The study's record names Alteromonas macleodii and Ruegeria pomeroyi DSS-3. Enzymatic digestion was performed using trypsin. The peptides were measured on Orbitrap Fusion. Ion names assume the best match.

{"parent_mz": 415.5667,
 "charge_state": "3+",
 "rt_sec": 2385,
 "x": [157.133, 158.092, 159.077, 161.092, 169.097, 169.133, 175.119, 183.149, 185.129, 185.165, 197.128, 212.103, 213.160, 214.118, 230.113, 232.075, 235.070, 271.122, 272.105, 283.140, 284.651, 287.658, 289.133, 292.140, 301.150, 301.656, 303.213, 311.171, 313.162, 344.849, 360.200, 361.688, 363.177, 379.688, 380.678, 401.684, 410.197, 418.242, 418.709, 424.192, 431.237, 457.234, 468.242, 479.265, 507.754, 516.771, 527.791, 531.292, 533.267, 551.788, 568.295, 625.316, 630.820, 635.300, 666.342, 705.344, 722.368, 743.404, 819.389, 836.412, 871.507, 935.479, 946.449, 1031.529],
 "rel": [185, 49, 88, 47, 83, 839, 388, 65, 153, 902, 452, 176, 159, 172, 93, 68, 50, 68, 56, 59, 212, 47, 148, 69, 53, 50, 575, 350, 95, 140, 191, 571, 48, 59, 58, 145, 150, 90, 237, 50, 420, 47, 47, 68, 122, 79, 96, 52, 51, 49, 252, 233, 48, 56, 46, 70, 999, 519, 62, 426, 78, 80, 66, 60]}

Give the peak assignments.
y1 +R 175.12, y3 +GQ 360.20, y4 +A 431.24, y5 +H 568.30, y5²⁺ 284.65, y6 +G 625.32, y6²⁺ 313.16, y7 +P 722.37, y7²⁺ 361.69, y8 +N 836.41, y8²⁺ 418.71, y9 +V 935.48, y9²⁺ 468.24, y10²⁺ +P 516.77, y10³⁺ 344.85, b2 +VI 213.16, y1-NH3 158.09, y7-NH3 705.34, y8-NH3 819.39, y8-NH3²⁺ 410.20, a2 185.17, internal PV-CO 169.13, internal PV 197.13, internal NP 212.10, internal VN 214.12, internal PGH 292.14, internal PVN 311.17, internal PGHA 363.18

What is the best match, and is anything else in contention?
VIPVNPGHAGQR
Certainty: almost certain
Further peaks fit a co-eluting peptide: LAAAASAAC[+57.0215]KPIDDKR (4+), giving b2 185.13, y2 303.21, y3 418.24, y4 533.27, y6 743.40, y8 1031.53